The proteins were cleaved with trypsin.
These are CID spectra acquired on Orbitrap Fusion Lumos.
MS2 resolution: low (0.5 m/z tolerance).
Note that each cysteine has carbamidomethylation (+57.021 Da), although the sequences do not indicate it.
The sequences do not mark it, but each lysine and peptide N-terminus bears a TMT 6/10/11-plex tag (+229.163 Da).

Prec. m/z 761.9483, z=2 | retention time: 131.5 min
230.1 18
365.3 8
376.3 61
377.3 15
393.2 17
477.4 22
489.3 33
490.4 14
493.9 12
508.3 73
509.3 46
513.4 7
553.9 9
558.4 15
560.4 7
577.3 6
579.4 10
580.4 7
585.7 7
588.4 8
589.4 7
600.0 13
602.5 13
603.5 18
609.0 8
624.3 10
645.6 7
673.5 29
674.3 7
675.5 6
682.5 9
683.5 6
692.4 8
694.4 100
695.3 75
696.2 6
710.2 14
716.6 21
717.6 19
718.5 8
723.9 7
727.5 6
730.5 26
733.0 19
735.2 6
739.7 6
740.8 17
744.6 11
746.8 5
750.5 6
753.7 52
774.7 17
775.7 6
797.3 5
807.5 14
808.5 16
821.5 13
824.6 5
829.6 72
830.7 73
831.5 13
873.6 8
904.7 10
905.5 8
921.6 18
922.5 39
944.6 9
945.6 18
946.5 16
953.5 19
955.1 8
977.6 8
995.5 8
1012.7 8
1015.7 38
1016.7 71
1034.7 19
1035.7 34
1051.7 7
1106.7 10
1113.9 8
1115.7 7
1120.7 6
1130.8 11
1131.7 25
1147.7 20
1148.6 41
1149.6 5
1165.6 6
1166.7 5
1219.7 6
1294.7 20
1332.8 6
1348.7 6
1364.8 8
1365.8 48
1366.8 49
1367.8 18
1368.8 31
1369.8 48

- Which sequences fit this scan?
  YDADINLLK
Certainty: 99%
Not ruled out: none close

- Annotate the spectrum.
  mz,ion
376.3,y1
489.3,y2
602.5,y3
716.6,y4
829.6,y5
944.6,y6
1015.7,y7
1130.8,y8
393.2,b1
508.3,b2
579.4,b3
694.4,b4
807.5,b5
921.6,b6
1034.7,b7
1147.7,b8
365.3,a1
377.3,y1+i